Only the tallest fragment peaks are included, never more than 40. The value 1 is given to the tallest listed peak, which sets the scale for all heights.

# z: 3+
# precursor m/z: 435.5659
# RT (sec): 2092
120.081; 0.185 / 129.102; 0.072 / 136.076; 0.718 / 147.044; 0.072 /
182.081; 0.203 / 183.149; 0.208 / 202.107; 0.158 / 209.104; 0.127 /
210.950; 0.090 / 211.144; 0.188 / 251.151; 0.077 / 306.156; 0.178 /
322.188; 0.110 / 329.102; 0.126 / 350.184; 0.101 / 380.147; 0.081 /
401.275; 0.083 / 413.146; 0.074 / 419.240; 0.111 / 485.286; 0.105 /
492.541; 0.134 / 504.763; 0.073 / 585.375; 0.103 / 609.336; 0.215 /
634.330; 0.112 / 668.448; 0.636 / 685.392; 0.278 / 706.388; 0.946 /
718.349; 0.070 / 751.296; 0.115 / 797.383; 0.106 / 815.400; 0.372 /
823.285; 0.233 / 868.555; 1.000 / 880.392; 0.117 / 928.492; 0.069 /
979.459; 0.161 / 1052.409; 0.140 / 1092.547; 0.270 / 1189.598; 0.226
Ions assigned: y1 +Y 182.081; y6 718.349; y7 +P 815.400; y8 +L 928.492; y7-18 797.383; imm. Y 136.076
Hits:
1) APAHLPSQAHLY: fairly confident, 90%
Molecular formula: C60H89N17O16
Precursor mass error: +6.5 ppm
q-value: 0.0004
Protein: Homeodomain-interacting protein kinase 1 (HIPK1, Q86Z02)
Residues: 1101-1112
Taxon: Homo sapiens
Precursor neutral mass: 1303.676 Da
Residues the ladder does not order: A1-H4, S7-L11

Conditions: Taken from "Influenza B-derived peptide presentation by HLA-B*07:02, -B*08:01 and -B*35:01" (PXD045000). The analysed material came from Homo sapiens. Conditions of this sample: strain: C1R.B*35:01; material: B-lymphoblastoid cells; genotype: transfected with HLA-B*35:01; treatment: uninfected; extract: HLA class I peptides immunopurified with W6/32 antibody; fraction: pool 5. Digestion: none; peptides measured without protease treatment. The mass spectrometer was Q Exactive.